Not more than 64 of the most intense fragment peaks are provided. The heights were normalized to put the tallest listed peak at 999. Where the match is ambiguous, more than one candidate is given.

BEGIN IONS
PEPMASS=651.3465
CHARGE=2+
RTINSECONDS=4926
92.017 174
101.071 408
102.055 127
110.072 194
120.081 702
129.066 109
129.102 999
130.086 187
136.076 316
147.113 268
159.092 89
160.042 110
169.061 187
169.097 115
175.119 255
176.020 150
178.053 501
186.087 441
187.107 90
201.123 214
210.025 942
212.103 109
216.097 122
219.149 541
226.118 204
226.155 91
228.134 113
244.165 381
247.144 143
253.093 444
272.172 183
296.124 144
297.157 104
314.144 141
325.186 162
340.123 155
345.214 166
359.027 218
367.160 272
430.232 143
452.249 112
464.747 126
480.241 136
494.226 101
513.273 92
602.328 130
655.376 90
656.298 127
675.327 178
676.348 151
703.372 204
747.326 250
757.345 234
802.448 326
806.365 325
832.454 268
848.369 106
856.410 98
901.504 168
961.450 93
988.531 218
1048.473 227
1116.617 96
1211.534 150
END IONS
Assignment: GQQSVVTWATPK
Chance of being right: 0.99
Alternatives: none
Theoretical neutral mass: 1300.6776 Da
Precursor error: +0.7 ppm
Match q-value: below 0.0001
Protein: Receptor-like cytoplasmic kinase 1 (CARK1, Q9LUT0)
Position in protein: 283-294
Neutral mass: 1300.678 Da
Assigned peaks: 101.071 -> Imm-Q, 129.102 -> y(1)-H2O, 130.086 -> y(1)-NH3, 147.113 -> y(1), 159.092 -> Imm-W, 169.061 -> b(2)-NH3, 186.087 -> b(2), 226.155 -> y(2)-H2O, 244.165 -> y(2), 314.144 -> b(3), 345.214 -> y(3), 602.328 -> y(5), 703.372 -> y(6), 802.448 -> y(7), 901.504 -> y(8), 988.531 -> y(9), 1116.617 -> y(10)

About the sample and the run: Sample: Arabidopsis thaliana. Experimental condition: material: seedlings, GFP immunoprecipitate. Proteolytic enzyme: trypsin. Tandem mass spectra were obtained on Q Exactive Plus.